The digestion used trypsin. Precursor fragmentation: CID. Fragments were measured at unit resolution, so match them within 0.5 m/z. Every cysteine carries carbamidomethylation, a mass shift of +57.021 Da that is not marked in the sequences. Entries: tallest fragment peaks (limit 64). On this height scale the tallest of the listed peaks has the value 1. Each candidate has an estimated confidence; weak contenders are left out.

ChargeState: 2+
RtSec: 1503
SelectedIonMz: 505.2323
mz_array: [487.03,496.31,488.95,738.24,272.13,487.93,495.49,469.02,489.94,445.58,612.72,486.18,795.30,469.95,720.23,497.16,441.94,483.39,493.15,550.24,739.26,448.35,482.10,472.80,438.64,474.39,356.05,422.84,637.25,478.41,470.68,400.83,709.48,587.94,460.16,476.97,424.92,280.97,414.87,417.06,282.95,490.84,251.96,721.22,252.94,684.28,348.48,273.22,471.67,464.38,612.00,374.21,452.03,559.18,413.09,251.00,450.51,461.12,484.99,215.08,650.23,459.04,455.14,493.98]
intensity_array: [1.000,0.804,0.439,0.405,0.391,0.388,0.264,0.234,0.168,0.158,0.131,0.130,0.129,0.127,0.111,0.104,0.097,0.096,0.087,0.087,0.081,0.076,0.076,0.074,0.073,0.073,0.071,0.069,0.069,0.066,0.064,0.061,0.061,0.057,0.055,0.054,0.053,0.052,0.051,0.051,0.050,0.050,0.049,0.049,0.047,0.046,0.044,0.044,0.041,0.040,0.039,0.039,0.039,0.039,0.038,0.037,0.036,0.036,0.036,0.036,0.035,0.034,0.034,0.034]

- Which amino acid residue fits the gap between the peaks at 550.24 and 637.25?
  A gap of 87.01 fits serine (S), residue mass 87.03.

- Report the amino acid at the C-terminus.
  Arginine, written R.

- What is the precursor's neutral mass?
  A neutral mass of 1008.450 Da follows from (m/z − 1.00728) × 2.

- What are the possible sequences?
  VDGTSYDPR [99%]

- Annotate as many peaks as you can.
  parent-H2O^2+ 496.31
y6 or b7 738.24
y2 or b3 272.13
y7 795.30
b7-H2O 720.23
y4 550.24
y5 637.25
b5 460.16
b7-H2O isotope 721.22
b2 215.08

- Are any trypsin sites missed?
  The peptide contains none.

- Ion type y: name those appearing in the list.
  y4, y5 and y7.